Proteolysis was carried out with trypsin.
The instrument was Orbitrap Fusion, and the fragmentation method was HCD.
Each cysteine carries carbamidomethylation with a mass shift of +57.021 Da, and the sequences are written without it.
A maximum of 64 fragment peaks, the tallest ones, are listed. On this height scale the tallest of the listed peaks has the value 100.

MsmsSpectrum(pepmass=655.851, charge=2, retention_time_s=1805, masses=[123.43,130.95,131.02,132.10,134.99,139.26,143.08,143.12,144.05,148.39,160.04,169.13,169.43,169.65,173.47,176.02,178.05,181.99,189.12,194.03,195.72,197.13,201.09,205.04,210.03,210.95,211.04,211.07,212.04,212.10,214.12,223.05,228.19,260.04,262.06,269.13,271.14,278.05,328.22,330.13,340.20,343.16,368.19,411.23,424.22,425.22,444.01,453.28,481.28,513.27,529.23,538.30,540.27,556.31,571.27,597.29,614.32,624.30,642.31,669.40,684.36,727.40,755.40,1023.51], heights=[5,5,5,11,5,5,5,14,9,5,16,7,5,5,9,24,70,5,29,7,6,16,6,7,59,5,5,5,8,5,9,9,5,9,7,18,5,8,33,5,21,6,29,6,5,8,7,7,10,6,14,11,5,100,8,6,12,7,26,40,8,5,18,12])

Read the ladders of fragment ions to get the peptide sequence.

The neutral mass is 1309.687 Da for the 2+ precursor at m/z 655.851.

y series from the C-terminal end, starting value H2O + H+ (19.018):
y1 132.10: +113.08 = L/I
y2 189.12: +57.02 = G
y? 556.31: +367.19 = a stretch of undetermined residues
y? 669.40: +113.09 = L/I
Whole peptide (MH+) minus the last y ion: 641.29 = a stretch of undetermined residues

b ions in order from the N-terminus, measured from a proton (1.007):
b2 143.08: +142.07 = tentatively A + A
b3 214.12: +71.04 = A
b4 343.16: +129.04 = E
b? 529.23: +186.07 = maybe W, or A + D, or E + G; order not shown
b? 642.31: +113.08 = L/I
b? 755.40: +113.09 = L/I
b? 1023.51: +268.11 = maybe H + M; order not shown
What is left from the last b ion to MH+ less water: 269.17 = maybe L/I + R; order not shown

Between the cleavages of b 1023.51 and y 189.12, by the precursor mass: 99.07 = V

Putting the steps together: <142.07>AE<186.07>LL<268.11>VGL. This is not a full sequence. L = Leu or Ile.

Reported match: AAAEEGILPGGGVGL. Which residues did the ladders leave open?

AA accounts for the 142.07 gap (calc. 142.074).
EG accounts for the 186.07 gap (calc. 186.064).
PGGG accounts for the 268.11 gap (calc. 268.117).
The whole peptide comes to 1309.688 Da, against 1309.687 measured.

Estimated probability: 0.99
Ion assignments:
* 132.10 = y1
* 143.08 = b2
* 189.12 = y2
* 212.10 = int. PGG
* 214.12 = b3
* 269.13 = int. PGGG
* 271.14 = int. GGGV
* 330.13 = int. AEE
* 343.16 = b4
* 368.19 = int. PGGGV
* 425.22 = int. PGGGVG
* 529.23 = b6
* 556.31 = y7
* 614.32 = a7
* 624.30 = b7-H2O
* 642.31 = b7
* 669.40 = y8
* 727.40 = a8
* 755.40 = b8
* 1023.51 = b12